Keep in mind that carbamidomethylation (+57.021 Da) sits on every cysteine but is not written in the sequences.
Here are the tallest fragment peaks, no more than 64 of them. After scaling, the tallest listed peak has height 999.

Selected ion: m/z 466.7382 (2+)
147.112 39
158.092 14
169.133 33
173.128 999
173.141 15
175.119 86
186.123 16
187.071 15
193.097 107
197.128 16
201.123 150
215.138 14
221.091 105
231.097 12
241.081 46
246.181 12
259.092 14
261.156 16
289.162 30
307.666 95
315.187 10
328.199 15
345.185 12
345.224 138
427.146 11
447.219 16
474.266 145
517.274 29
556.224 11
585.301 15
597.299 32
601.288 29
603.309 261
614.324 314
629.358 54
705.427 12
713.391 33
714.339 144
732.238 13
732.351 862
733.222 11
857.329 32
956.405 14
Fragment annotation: y(1) = 175.119; y(3) = 345.224; y(4) = 474.266; y(5) = 603.309; y(6) = 732.351; b(2) = 201.123; y(1)-NH3 = 158.092; y(3)-NH3 = 328.199; y(5)-H2O = 585.301; y(6)-H2O = 714.339; a(2) = 173.128; int. EG = 187.071; int. EE-CO = 231.097; int. EE-H2O = 241.081; int. EE = 259.092
Suggested sequence: SIEEEGLR
Certainty: confident, 99%
Also possible: -
Intensity explained: 72% | From protein: Methylhydantoinase (B9G79_13335, A0A1Z3NAM6) | Species: Bdellovibrio bacteriovorus | Measured neutral mass: 931.462 Da

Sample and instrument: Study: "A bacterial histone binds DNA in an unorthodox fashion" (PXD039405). Experimental condition: organism: Bdellovibrio bacteriovorus; material: cells; extract: whole cell extract; method: Q Exactive, HCD, 120 min gradient. Protease: trypsin. Dissociation method: HCD.